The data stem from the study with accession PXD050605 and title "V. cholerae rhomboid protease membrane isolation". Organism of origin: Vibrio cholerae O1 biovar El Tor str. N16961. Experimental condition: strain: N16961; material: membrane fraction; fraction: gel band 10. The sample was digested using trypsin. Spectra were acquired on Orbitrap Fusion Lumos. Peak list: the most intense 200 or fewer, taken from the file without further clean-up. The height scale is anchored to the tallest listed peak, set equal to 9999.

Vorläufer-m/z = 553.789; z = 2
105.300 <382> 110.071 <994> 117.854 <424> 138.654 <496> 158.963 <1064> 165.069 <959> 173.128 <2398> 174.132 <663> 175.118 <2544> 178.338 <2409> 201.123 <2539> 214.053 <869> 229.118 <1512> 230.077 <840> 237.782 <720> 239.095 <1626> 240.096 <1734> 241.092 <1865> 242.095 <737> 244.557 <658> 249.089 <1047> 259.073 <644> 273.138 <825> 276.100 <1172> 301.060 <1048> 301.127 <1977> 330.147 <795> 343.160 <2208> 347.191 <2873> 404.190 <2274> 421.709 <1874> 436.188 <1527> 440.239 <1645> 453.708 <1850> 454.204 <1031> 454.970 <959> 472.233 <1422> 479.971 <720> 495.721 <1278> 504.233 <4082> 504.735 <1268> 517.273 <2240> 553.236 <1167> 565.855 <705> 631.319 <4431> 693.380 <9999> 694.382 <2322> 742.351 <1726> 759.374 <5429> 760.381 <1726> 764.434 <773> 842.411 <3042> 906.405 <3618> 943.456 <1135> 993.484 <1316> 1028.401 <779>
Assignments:
m/z 175.12: y1 +R
m/z 440.24: y4 +HGA
m/z 693.38: y7 +PGV
m/z 347.19: y7(2+)
m/z 993.48: y10 +DNA
m/z 229.12: b2 +ID
m/z 343.16: b3 +N
m/z 201.12: a2
m/z 110.07: immonium H
m/z 694.38: y7+i
Putative peptide: IDNAPGVHGAR [99%]
Cleavages seen: 6 of 10
Organism: Vibrio cholerae
Order taken from the database: P5-V7, H8-A10